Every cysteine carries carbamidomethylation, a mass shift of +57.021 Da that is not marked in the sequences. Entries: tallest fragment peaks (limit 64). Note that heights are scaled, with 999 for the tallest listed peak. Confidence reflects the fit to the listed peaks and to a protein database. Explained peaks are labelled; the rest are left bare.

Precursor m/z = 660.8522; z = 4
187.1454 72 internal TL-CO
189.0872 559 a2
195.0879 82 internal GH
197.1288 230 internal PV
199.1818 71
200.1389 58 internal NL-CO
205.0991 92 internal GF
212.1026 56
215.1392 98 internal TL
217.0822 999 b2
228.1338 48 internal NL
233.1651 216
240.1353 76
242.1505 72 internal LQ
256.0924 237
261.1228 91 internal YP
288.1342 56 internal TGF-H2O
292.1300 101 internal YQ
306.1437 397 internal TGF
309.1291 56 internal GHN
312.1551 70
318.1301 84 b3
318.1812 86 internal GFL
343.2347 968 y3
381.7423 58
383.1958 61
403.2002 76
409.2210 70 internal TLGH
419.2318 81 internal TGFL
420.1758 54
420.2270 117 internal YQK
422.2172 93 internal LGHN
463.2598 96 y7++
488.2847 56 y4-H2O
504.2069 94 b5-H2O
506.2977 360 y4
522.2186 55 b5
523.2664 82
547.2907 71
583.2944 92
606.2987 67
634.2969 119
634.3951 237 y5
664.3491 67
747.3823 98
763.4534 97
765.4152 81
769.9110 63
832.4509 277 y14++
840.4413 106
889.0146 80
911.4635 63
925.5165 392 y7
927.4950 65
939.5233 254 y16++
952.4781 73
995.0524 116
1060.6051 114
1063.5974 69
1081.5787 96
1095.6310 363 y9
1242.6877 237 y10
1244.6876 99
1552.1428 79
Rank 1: TDTGFLQTLGHNLFGIYQKYPVK - 99%
Mods: none; Formula: C124H186N30O34; Calculated mass: 2639.3748 Da; Taxon: Homo sapiens; Observed mass: 2639.380 Da

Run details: The biological source of the sample is Homo sapiens. Digestion was done with trypsin. Fragmented by HCD.